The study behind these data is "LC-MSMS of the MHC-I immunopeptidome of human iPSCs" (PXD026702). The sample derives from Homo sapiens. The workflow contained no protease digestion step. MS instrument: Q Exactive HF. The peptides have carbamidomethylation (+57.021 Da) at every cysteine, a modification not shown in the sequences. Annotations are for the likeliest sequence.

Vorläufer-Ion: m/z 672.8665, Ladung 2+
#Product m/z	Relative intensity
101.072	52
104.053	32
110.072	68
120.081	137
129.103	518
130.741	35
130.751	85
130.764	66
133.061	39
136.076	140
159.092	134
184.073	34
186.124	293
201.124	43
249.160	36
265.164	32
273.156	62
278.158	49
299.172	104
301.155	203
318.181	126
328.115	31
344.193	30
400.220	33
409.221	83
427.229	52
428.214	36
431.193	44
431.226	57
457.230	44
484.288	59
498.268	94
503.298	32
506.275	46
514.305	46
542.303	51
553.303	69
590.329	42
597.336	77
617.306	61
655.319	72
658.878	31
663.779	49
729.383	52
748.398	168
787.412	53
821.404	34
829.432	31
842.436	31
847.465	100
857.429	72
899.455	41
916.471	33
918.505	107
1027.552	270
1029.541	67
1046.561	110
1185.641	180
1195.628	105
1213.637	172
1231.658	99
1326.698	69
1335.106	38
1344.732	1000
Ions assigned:
* 318.181 = y2 +WL
* 503.298 = y4 +GK
* 590.329 = y5 +S
* 748.398 = y7 +SA
* 847.465 = y8 +V
* 918.505 = y9 +A
* 1046.561 = y10 +Q
* 299.172 = b3 +[+42.0106]-AGK
* 427.229 = b4 +Q
* 498.268 = b5 +A
* 597.336 = b6 +V
* 842.436 = b9 +SAS
* 899.455 = b10 +G
* 1027.552 = b11 +K
* 1213.637 = b12 +W
* 1029.541 = y10-NH3
* 409.221 = b4-H2O
* 1195.628 = b12-H2O
* 1185.641 = a12
* 1344.732 = p
* 273.156 = int SGK
* 344.193 = int ASGK
* 101.072 = Imm-Q
* 159.092 = Imm-W
Top candidate: [+42.0106]-AGKQAVSASGKWL (prob. 0.99)
Elemental formula: C60H97N17O18
Monoisotopic mass: 1343.7197 Da
Error: -1.0 ppm
Bonds covered: 9 of 12
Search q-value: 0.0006
Protein: Cytochrome b-c1 complex subunit 7 (UQCRB, P14927)
Location: 2-14
Observed mass: 1343.718 Da
Order not fixed by the main ion series: A1-K3, S7-A8